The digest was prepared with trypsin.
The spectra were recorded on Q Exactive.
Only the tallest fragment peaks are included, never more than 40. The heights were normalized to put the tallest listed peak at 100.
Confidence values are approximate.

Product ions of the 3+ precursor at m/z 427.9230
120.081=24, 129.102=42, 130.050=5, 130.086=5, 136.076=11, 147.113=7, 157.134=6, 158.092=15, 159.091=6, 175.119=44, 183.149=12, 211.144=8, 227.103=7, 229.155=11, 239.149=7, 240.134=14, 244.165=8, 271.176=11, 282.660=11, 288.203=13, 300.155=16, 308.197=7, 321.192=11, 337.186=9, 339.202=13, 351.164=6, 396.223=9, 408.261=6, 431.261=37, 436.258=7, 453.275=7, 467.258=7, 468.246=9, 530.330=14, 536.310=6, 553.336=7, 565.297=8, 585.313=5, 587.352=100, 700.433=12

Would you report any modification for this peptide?
Yes, this peptide carries methylation on E9.

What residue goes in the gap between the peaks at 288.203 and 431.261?
It works out to 143.058, which fits glutamate (E) with methylation (residue mass 143.058).

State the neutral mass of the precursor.
1280.747 Da, from (m/z − 1.00728) × 3.

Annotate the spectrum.
  175.119 y1 +R
  288.203 y2 +L
  431.261 y3 +E(+14.02)
  530.330 y4 +V
  587.352 y5 +G
  700.433 y6 +L
  158.092 y1-NH3
  271.176 y2-NH3
  239.149 b2-H2O
  240.134 b2-NH3
  120.081 b2-H2O 2+
  339.202 b3-NH3
  467.258 b4-H2O
  468.246 b4-NH3
  565.297 b5-NH3
  282.660 b5-H2O 2+
  183.149 int(PL-CO)
  211.144 int(PL)
  227.103 int(EP)
  300.155 int(GVE(+14.02))

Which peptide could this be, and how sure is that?
#1 QKVEPLGVE(+14.02)LR (90%)